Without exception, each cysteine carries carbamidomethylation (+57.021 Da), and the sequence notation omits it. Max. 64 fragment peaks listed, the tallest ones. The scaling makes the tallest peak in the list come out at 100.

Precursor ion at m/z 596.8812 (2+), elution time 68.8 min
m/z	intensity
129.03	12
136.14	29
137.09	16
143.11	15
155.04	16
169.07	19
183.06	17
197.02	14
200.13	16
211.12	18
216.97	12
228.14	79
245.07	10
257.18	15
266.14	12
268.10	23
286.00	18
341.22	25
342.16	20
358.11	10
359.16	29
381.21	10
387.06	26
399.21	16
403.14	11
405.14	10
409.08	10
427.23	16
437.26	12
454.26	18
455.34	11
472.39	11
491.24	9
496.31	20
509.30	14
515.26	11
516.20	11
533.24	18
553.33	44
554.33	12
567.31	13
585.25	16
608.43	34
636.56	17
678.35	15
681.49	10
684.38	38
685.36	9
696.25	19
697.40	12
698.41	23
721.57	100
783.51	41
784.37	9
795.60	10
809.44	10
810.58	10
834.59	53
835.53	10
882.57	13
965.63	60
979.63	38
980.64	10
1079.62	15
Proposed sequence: LNMILVQILK[+8.0142] [0.99]
Modifications: a heavy SILAC label on K10
Precursor mass error: -2.2 ppm
Bond coverage: 9 of 9
Source protein: Exportin-1 (XPO1, O14980)
Residues: 130-139
Observed mass: 1191.748 Da
Peak assignments: 155.04: y1 +K[+8.0142]; 268.10: y2 +L; 381.21: y3 +I; 509.30: y4 +Q; 608.43: y5 +V; 721.57: y6 +L; 834.59: y7 +I; 965.63: y8 +M; 1079.62: y9 +N; 228.14: b2 +LN; 359.16: b3 +M; 472.39: b4 +I; 585.25: b5 +L; 684.38: b6 +V; 491.24: y4-H2O; 211.12: b2-NH3; 341.22: b3-H2O; 454.26: b4-H2O; 567.31: b5-H2O; 200.13: a2; 685.36: b6 isotope; 835.53: y7 isotope

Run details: Sample: Homo sapiens. Sample conditions: strain: HEK293 Flp-In T-REx; material: whole cell lysate; medium: SILAC DMEM high glucose with 10% dialyzed FBS; time: 72 h after siRNA transfection; silac mix: TRABD siRNA versus non-targeting siRNA. The protease used was trypsin. For these measurements the instrument was Orbitrap Ascend and fragmentation was done by HCD. Fragments were measured at unit resolution, so match them within 0.5 m/z.